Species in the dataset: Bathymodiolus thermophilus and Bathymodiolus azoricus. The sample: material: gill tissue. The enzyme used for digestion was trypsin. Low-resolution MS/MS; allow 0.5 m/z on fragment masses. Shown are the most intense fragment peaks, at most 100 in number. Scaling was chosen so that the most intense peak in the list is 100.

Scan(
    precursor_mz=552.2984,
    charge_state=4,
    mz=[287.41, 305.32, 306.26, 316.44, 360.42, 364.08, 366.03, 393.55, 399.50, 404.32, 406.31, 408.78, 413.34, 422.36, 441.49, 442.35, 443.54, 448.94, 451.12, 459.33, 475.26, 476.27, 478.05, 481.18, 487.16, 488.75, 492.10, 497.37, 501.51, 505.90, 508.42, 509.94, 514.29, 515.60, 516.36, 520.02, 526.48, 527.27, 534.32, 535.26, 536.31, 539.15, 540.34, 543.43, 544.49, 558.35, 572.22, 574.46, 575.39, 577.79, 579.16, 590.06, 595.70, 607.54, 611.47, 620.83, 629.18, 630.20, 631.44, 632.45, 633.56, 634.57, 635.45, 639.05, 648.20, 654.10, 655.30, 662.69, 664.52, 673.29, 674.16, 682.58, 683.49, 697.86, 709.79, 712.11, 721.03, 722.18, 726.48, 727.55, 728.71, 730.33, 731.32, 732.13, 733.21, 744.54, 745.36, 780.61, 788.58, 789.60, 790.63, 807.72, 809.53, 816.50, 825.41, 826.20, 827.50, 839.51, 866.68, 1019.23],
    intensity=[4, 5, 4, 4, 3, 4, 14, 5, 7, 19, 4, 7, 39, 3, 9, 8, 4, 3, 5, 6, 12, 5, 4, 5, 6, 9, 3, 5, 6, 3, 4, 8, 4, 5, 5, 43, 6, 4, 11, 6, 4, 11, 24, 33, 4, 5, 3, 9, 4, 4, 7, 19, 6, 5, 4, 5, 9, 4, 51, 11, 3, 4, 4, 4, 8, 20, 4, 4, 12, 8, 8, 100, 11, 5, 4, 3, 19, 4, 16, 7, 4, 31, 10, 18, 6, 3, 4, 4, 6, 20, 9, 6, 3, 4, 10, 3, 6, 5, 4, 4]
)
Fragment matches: y3 +GTK = 305.32, y4 +V = 404.32, y5 +A = 475.26, y6 +V = 574.46, y7 +G = 631.44, y8²⁺ +V = 366.03, y12²⁺ = 590.06, y13²⁺ +Q = 654.10, y15²⁺ +VG = 732.13, y16²⁺ +D = 789.60, b6 = 459.33, b7 +V = 558.35, b7-H2O = 540.34, b9-H2O = 726.48, y14²⁺ or b15²⁺ = 682.58, y8 or b16-H2O²⁺ = 730.33, b10-H2O or y17²⁺ = 825.41, y6 isotope = 575.39, y7 isotope = 632.45, b9-H2O isotope = 727.55
Best match: GGTATAVADVGQFTSIVGVAVGTK
Certainty: 0.99
Close rivals: none
Elemental formula: C96H160N26O33; Matched intensity: 42%; Bond coverage: 12 of 23; Measured neutral mass: 2205.164 Da